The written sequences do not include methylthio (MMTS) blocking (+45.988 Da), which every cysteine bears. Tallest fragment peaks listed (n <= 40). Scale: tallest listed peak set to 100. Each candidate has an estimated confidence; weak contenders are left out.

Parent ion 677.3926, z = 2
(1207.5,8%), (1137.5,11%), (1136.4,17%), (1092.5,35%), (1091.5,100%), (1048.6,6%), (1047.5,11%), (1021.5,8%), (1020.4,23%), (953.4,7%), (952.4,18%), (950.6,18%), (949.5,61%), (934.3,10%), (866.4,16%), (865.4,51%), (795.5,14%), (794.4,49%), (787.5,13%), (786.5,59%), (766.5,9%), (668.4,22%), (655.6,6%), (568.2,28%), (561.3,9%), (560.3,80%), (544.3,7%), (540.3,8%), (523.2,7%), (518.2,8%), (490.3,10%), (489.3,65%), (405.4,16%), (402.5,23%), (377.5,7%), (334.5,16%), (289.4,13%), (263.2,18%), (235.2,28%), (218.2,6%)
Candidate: YVAAYLLASLAAK (confident)
Mods: none | Formula: C65H104N14O17 | Theoretical neutral mass: 1352.7704 Da | Precursor mass error: +0.2 ppm | Explained intensity: 95% | Bonds covered: 10 of 12 | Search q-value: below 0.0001 | Species: Bemisia tabaci | Precursor neutral mass: 1352.771 Da
Peak assignments: y2 218.2 | y3 289.4 | y4 402.5 | y5 489.3 | y6 560.3 | y8 786.5 | y9 949.5 | y10 1020.4 | y11 1091.5 | b2 263.2 | b4 405.4 | b5 568.2 | b7 794.4 | b8 865.4 | b9 952.4 | b11 1136.4 | b12 1207.5 | b9-H2O 934.3 | b10-H2O 1047.5 | a2 235.2 | a5 540.3 | a7 766.5 | precursor-H2O++ 668.4 | y5 M+1 490.3 | y6 M+1 561.3 | y8 M+1 787.5 | b7 M+1 795.5 | b8 M+1 866.4 | y9 M+1 950.6 | b9 M+1 953.4 | y10 M+1 1021.5 | b10-H2O M+1 1048.6 | y11 M+1 1092.5 | b11 M+1 1137.5

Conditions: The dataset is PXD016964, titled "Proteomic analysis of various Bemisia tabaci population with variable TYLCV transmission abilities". In terms of species, the sample is from Bemisia tabaci. Experimental condition: material: whole adult insects; medium: cotton seedlings. Proteolysis: trypsin. Measurements were performed with LTQ Orbitrap Velos as the instrument. Fragment masses are of low resolution, good to about 0.5 m/z.